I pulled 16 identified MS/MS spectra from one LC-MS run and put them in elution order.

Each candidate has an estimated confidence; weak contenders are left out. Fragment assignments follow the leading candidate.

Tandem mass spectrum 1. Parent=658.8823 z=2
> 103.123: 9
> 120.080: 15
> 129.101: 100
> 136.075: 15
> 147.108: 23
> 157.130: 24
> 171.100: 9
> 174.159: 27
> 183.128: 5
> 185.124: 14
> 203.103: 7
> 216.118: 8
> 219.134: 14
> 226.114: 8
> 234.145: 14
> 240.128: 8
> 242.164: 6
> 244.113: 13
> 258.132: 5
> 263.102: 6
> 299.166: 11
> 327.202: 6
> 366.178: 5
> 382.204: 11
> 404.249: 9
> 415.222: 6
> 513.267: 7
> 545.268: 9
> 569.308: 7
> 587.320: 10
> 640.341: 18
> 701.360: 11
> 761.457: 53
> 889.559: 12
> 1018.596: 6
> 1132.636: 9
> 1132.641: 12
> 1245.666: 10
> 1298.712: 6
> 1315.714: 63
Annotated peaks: 120.08 is imm(F), 129.10 is y1-H2O, 234.15 is y2, 404.25 is y4, 761.46 is y7, 889.56 is y8, 1018.60 is y9, 1132.64 is y10
Top hit: ALNEKPFIGLSK (near certain, 99%)
PTMs: none
Bonds covered: 6 of 11
Observed mass: 1315.750 Da

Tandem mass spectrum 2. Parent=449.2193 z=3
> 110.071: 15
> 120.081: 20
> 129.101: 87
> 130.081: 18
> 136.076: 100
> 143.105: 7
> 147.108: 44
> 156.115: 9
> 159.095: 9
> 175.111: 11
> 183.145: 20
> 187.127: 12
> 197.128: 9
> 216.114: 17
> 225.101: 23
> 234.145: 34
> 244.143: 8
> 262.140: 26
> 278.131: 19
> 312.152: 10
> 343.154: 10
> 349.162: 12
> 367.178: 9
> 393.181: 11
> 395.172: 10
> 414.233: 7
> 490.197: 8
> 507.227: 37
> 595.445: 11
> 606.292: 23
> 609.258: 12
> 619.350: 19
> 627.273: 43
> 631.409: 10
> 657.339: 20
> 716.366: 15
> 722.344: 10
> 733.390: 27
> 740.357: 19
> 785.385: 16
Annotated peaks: 110.07 is imm(H), 129.10 is y1-H2O, 225.10 is b2, 262.14 is y2, 393.18 is y3, 490.20 is y4-NH3, 507.23 is y4, 606.29 is y5, 609.26 is b6-H2O, 627.27 is b6, 722.34 is b7-H2O, 740.36 is b7
Top hit: SHSLSDLVNMDK (near certain, 99%)
PTMs: none
Bonds covered: 6 of 11
Observed mass: 1344.636 Da

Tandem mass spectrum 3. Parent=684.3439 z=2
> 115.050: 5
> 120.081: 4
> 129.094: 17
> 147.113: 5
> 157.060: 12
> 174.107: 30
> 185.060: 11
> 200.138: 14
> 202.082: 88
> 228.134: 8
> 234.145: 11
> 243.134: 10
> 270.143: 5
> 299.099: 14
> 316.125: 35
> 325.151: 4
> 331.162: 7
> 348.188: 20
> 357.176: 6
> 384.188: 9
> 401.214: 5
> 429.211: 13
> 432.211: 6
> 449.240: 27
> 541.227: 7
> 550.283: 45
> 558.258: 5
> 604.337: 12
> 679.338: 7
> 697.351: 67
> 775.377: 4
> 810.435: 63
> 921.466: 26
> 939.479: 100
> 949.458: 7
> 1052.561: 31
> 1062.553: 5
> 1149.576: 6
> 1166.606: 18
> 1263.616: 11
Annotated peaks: 120.08 is imm(F), 147.11 is y1, 200.14 is NI-CO internal, 202.08 is b2, 228.13 is NI internal, 234.15 is y2, 243.13 is IE internal, 299.10 is b3-NH3, 316.13 is b3, 331.16 is y3-NH3, 348.19 is y3, 357.18 is NIE internal, 401.21 is a4, 429.21 is b4, 432.21 is y4-NH3, 449.24 is y4, 541.23 is b5-NH3, 550.28 is y5, 558.26 is b5, 679.34 is y6-H2O, 697.35 is y6, 810.44 is y7, 921.47 is y8-H2O, 939.48 is y8, 1052.56 is y9, 1149.58 is y10-NH3, 1166.61 is y10
Top hit: NSNIELFTTNSK (near certain, 99%)
PTMs: none
Bonds covered: 10 of 11
Observed mass: 1366.673 Da

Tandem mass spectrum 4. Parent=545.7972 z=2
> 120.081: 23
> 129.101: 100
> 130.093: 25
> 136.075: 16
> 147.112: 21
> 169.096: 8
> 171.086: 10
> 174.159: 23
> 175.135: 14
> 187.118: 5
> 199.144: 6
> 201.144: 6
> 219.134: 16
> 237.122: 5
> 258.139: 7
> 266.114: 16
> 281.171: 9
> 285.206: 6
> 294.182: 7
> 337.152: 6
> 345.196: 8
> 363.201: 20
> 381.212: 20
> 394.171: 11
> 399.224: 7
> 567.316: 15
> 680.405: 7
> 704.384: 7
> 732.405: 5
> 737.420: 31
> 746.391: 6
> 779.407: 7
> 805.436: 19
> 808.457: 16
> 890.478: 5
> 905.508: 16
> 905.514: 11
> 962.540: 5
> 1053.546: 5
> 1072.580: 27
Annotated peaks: 120.08 is imm(F), 129.10 is y1-H2O, 147.11 is y1, 266.11 is b3-NH3, 294.18 is y2, 337.15 is b4-NH3, 363.20 is y3-H2O, 381.21 is y3, 394.17 is b5-NH3, 567.32 is y5, 680.41 is y6, 737.42 is y7, 779.41 is b9-H2O, 808.46 is y8, 905.51 is y9, 962.54 is y10
Top hit: QGPAGLSVSFK (near certain, 99%)
PTMs: none
Bonds covered: 9 of 10
Observed mass: 1089.580 Da

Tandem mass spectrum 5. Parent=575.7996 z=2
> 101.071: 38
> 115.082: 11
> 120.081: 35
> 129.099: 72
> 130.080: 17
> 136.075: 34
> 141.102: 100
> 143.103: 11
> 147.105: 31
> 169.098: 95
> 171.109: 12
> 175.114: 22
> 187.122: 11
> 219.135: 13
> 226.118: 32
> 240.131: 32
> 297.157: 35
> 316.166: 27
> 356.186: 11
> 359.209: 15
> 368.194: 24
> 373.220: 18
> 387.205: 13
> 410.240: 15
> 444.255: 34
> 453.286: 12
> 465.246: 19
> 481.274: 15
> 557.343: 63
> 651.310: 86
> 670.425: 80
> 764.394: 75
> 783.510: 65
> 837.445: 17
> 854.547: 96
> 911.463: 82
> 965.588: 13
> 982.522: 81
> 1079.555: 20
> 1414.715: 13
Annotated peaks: 120.08 is imm(F), 141.10 is a2, 169.10 is b2, 316.17 is PAF internal, 359.21 is a4, 387.21 is b4, 465.25 is y4, 651.31 is y6, 764.39 is y7, 911.46 is y8, 1079.56 is y10
Top hit: APAFIGENGFK (near certain, 99%)
PTMs: none
Bonds covered: 6 of 10
Observed mass: 1149.585 Da
Apparently also in the isolation window: APQALILAPTR (2+, m/z 575.85): 297.16 is b3, 368.19 is b4, 373.22 is y3, 444.26 is y4, 481.27 is b5, 557.34 is y5, 670.43 is y6, 783.51 is y7, 854.55 is y8

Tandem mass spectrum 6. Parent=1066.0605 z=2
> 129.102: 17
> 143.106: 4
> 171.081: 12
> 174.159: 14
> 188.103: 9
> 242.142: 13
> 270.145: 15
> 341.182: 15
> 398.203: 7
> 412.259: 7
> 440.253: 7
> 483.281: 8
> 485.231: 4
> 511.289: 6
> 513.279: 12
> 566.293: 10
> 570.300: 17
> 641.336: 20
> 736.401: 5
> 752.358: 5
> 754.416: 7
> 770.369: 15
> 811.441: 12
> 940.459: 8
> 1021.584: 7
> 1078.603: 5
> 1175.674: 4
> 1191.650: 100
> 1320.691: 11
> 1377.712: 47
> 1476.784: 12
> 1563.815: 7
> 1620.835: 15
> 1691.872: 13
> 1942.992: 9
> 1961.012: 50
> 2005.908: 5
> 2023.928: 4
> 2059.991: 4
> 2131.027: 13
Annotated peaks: 341.18 is b3, 412.26 is a4, 440.25 is b4, 736.40 is b7-H2O, 752.36 is y6, 754.42 is b7, 811.44 is b8, 940.46 is b9, 1191.65 is y10, 1320.69 is y11, 1377.71 is y12, 1691.87 is y15
Top hit: KPDVSVQGEQVIVHPVDER (very likely, 85%)
PTMs: none
Bonds covered: 6 of 18
Observed mass: 2130.106 Da

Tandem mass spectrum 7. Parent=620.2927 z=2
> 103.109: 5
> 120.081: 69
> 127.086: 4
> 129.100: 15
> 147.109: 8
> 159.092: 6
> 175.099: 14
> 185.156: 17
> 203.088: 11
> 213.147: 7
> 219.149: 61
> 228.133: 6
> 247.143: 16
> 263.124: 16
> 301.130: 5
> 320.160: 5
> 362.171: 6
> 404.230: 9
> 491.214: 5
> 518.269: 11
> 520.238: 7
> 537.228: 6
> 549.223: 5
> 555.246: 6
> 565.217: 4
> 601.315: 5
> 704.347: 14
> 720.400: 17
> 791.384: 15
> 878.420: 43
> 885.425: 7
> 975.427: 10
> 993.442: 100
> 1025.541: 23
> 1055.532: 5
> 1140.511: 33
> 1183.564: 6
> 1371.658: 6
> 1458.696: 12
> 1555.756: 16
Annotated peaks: 120.08 is imm(F), 159.09 is imm(W), 219.15 is a2, 247.14 is b2, 301.13 is WN internal, 362.17 is b3, 404.23 is y3, 518.27 is y4, 704.35 is y5, 791.38 is y6, 878.42 is y7, 975.43 is y8-H2O, 993.44 is y8, 1140.51 is y9
Top hit: VFDSSWNWAK (near certain, 99%)
PTMs: none
Bonds covered: 7 of 9
Observed mass: 1238.571 Da

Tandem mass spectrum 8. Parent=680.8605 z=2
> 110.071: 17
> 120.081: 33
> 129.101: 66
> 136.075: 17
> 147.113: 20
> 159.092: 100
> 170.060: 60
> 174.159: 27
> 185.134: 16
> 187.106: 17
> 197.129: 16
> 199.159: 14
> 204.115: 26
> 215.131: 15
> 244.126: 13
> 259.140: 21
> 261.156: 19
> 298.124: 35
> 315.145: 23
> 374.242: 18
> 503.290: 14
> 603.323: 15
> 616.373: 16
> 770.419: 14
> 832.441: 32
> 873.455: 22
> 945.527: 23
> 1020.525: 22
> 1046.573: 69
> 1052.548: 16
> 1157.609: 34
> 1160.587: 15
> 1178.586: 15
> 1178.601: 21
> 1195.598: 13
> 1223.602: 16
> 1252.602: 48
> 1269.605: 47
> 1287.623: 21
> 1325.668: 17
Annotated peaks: 129.10 is y1-H2O, 147.11 is y1, 159.09 is imm(W), 244.13 is y2-NH3, 261.16 is y2, 298.12 is b2-NH3, 315.15 is b2, 374.24 is y3, 503.29 is y4, 616.37 is y5, 832.44 is y7, 945.53 is y8, 1046.57 is y9, 1157.61 is y10-NH3
Top hit: WQTLTDLELNK (near certain, 99%)
PTMs: none
Bonds covered: 8 of 10
Observed mass: 1359.706 Da

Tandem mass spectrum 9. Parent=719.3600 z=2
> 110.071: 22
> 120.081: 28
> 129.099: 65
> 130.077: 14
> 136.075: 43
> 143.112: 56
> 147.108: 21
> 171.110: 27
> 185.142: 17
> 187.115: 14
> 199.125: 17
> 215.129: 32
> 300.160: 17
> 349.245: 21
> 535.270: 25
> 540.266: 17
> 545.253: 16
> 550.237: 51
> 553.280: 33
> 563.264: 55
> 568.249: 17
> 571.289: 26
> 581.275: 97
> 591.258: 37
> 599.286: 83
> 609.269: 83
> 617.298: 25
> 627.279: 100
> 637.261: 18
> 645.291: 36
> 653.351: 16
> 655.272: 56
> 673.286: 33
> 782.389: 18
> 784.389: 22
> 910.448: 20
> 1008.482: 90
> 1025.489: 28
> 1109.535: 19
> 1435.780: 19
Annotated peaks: 136.08 is imm(Y), 171.11 is b2, 300.16 is b3, 910.45 is y8, 1025.49 is y9
Top hit: GIEIDSDGLIDYK (very likely, 90%)
PTMs: none
Bonds covered: 4 of 12
Observed mass: 1436.705 Da

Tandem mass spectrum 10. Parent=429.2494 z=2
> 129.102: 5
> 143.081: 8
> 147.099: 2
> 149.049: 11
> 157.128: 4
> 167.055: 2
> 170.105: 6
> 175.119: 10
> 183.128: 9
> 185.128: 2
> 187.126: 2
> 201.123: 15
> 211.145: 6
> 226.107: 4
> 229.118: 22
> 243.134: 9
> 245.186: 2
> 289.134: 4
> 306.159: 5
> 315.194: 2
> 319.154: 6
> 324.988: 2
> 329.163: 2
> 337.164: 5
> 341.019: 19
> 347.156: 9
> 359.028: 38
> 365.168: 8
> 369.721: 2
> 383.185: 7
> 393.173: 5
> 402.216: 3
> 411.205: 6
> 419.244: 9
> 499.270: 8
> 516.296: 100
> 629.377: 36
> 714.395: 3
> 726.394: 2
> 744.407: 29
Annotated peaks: 175.12 is y1, 201.12 is a2, 211.15 is LP internal, 229.12 is b2, 289.13 is y2-NH3, 306.16 is y2, 315.19 is y5++, 402.22 is y3-NH3, 419.24 is y3, 499.27 is y4-NH3, 516.30 is y4, 629.38 is y5, 726.39 is y6-H2O, 744.41 is y6
Top hit: LDLPLMR (near certain, 99%)
PTMs: none
Bonds covered: 6 of 6
Observed mass: 856.484 Da

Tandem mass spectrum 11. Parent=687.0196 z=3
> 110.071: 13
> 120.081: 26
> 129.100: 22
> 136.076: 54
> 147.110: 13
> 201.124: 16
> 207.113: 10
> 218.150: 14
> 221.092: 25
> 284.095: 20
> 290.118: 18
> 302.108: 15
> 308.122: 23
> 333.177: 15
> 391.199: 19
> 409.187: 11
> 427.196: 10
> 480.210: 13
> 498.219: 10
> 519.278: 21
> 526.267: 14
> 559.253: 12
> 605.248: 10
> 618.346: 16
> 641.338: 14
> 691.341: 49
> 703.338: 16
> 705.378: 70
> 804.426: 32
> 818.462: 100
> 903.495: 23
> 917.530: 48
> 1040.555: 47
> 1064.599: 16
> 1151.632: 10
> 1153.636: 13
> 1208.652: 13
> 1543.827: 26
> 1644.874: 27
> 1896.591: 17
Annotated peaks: 110.07 is imm(H), 120.08 is imm(F), 136.08 is imm(Y), 391.20 is YVQ internal, 498.22 is b5-H2O, 691.34 is y6, 804.43 is y7, 903.50 is y8, 1040.56 is y9, 1153.64 is y10, 1543.83 is y13, 1644.87 is y14
Top hit: EGDLTYVQIHVLPENGFK (very likely, 90%)
PTMs: none
Bonds covered: 7 of 17
Observed mass: 2058.037 Da

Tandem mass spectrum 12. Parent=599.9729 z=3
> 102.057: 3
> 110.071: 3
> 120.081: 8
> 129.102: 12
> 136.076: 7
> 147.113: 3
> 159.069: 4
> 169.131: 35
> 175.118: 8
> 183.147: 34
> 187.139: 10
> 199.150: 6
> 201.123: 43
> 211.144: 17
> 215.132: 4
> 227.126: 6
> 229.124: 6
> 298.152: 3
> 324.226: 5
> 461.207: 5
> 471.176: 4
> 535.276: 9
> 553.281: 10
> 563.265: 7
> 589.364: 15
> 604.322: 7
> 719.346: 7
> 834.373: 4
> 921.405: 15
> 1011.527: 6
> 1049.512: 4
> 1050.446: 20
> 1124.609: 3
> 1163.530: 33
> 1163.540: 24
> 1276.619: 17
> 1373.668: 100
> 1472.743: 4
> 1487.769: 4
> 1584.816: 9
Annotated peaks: 175.12 is y1, 201.12 is a2, 211.14 is LP internal, 324.23 is PIL internal, 461.21 is y7++, 604.32 is y4, 719.35 is y5, 834.37 is y6, 921.41 is y7, 1050.45 is y8, 1163.53 is y9, 1276.62 is y10, 1373.67 is y11, 1472.74 is y12
Top hit: DLPVPILESDDKWDR (near certain, 99%)
PTMs: none
Bonds covered: 10 of 14
Observed mass: 1796.897 Da

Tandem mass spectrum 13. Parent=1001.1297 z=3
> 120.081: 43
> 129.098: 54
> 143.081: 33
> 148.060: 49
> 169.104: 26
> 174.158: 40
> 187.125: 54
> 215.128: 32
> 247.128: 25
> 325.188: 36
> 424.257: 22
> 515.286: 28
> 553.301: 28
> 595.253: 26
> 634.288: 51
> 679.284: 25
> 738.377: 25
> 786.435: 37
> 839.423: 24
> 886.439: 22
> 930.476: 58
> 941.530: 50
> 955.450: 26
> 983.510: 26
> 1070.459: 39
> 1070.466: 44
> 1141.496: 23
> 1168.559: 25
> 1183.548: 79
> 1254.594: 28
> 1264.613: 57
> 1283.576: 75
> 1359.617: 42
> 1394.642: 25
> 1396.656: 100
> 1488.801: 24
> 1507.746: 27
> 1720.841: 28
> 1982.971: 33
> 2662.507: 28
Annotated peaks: 120.08 is imm(F), 143.08 is b2, 148.06 is y1, 247.13 is y2, 325.19 is IPN internal, 424.26 is PNLV internal, 553.30 is PNLVE internal, 1168.56 is b12, 1283.58 is b13, 1394.64 is y12, 1396.66 is b14, 1720.84 is b17
Top hit: AAAPEADEGKDIDIPNLVEGQTFEEDVE (very likely, 90%)
PTMs: none
Bonds covered: 8 of 27
Observed mass: 3000.367 Da

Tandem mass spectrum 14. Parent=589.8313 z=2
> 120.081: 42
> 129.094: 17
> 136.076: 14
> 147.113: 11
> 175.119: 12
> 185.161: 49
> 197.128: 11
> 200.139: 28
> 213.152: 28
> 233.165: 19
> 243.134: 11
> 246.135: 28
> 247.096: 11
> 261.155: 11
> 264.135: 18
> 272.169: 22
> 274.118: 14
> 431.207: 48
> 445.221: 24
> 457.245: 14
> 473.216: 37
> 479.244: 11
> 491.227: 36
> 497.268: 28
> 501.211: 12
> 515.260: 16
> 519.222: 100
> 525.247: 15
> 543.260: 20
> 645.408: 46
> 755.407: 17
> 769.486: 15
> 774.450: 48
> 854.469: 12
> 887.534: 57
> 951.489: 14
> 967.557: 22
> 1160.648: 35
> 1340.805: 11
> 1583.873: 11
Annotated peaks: 120.08 is imm(F), 136.08 is imm(Y), 175.12 is y1, 264.14 is a2, 272.17 is y2, 274.12 is b2-H2O, 645.41 is y5, 774.45 is y6, 887.53 is y7
Top hit: QYLEFLLPR (near certain, 99%)
PTMs: none
Bonds covered: 5 of 8
Observed mass: 1177.648 Da

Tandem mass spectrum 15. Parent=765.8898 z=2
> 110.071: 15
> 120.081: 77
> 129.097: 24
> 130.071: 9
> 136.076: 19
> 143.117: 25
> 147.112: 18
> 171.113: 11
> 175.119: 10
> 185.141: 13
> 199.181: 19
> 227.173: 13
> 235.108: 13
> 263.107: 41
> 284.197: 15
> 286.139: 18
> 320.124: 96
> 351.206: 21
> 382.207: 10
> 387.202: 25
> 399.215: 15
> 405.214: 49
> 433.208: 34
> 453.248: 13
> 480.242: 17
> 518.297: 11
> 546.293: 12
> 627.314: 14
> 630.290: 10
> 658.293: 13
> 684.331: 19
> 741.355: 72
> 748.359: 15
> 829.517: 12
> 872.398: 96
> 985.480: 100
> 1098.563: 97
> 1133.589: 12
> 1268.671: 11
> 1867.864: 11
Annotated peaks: 120.08 is imm(F), 143.12 is GI-CO internal, 147.11 is y1, 171.11 is GI internal, 199.18 is II-CO internal, 227.17 is II internal, 235.11 is a2, 284.20 is GII internal, 286.14 is DGI internal, 320.12 is b3, 351.21 is y3, 405.21 is a4, 433.21 is b4, 480.24 is y4, 518.30 is a5, 546.29 is b5, 627.31 is y5, 684.33 is y6, 741.36 is y7, 872.40 is y8, 985.48 is y9, 1098.56 is y10, 1268.67 is y12
Top hit: FDGIIIMGGFEGFK (near certain, 99%)
PTMs: none
Bonds covered: 11 of 13
Observed mass: 1529.765 Da

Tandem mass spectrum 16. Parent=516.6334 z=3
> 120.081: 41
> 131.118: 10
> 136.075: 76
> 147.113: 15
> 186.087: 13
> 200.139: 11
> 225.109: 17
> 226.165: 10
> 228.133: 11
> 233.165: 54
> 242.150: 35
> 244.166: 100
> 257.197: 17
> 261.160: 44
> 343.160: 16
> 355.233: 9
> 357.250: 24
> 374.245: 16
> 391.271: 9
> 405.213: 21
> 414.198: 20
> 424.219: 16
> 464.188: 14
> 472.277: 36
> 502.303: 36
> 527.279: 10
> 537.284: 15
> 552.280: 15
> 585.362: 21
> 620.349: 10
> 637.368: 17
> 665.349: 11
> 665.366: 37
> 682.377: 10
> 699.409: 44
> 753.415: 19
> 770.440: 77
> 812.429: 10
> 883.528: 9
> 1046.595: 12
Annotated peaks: 120.08 is imm(F), 136.08 is imm(Y), 147.11 is y1, 186.09 is AN internal, 200.14 is NI-CO internal, 228.13 is NI internal, 233.17 is a2, 242.15 is LQ internal, 244.17 is y2, 261.16 is b2, 343.16 is NID internal, 355.23 is ILQ internal, 357.25 is y3, 374.25 is b3, 405.21 is LQY internal, 414.20 is ANID internal, 472.28 is y4, 502.30 is b4, 585.36 is y5, 637.37 is a5, 665.37 is b5, 682.38 is y6-NH3, 699.41 is y6, 753.42 is y7-NH3, 770.44 is y7, 883.53 is y8, 1046.60 is y9
Top hit: FILQYLANIDLPK (near certain, 99%)
PTMs: none
Bonds covered: 11 of 12
Observed mass: 1546.878 Da

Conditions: Protease: trypsin.